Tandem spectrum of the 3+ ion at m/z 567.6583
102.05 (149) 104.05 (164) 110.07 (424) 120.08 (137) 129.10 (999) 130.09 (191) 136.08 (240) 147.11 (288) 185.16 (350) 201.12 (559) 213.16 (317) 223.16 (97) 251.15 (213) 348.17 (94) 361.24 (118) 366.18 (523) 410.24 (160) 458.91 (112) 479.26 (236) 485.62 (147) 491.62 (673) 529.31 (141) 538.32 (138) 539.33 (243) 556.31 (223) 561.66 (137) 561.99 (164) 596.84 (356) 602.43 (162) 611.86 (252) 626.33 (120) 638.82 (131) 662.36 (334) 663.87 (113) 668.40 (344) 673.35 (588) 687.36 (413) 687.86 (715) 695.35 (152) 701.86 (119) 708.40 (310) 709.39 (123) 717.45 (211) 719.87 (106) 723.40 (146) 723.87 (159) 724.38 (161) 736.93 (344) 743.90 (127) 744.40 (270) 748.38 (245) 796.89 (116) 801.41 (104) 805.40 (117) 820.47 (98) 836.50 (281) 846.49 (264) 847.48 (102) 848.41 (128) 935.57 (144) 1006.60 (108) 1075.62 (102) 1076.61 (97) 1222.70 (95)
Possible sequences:
#1 DIHLFTKEDLKTLK, probability 0.99
Intensity explained: 45%
Bond coverage: 9 of 13
Protein match: NADH:flavin oxidoreductase/NADH oxidase (Amuc_1951, B2UNP8)
Observed mass: 1699.953 Da
Order taken from the database: D1-I2, T6-K7, L10-K11, T12-L13
Identified fragments:
- 129.10: y(1)-H2O
- 491.62: y(12)³⁺
- 201.12: a(2)
- 366.18: b(3)
- 110.07: H immonium
- 736.93: y(12)²⁺
- 668.40: y(11)²⁺
- 147.11: y(1)
- 846.49: y(7)
- 611.86: y(10)²⁺
- 479.26: b(4)
- 717.45: y(6)
- 130.09: y(1)-NH3
- 561.99: prec-H2O³⁺ M+1
- 602.43: y(5)
- 102.05: E immonium
- 529.31: y(9)-H2O²⁺
- 538.32: y(9)²⁺
- 120.08: F immonium
- 561.66: prec-H2O³⁺
- 626.33: b(5)
- 361.24: y(3)
- 1222.70: y(10)
- 348.17: b(3)-H2O
Another precursor seems to contribute: KALNECNGDMDAAVKYLREK (4+, m/z 567.78): b(5) 556.31, y(5) 708.40, y(6) 836.50, y(7) 935.57, y(8) 1006.60

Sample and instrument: Species of origin: Akkermansia muciniphila ATCC BAA-835. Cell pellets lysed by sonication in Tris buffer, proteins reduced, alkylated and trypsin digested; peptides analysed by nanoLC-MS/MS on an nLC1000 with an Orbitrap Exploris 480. Recorded for this sample: strain: MucT (ATCC BAA-835); material: cells; medium: basal medium; treatment: vehicle control; time: 21 h. The protein sample was treated with trypsin for digestion. Note that the data were acquired on Orbitrap Exploris 480 with HCD fragmentation.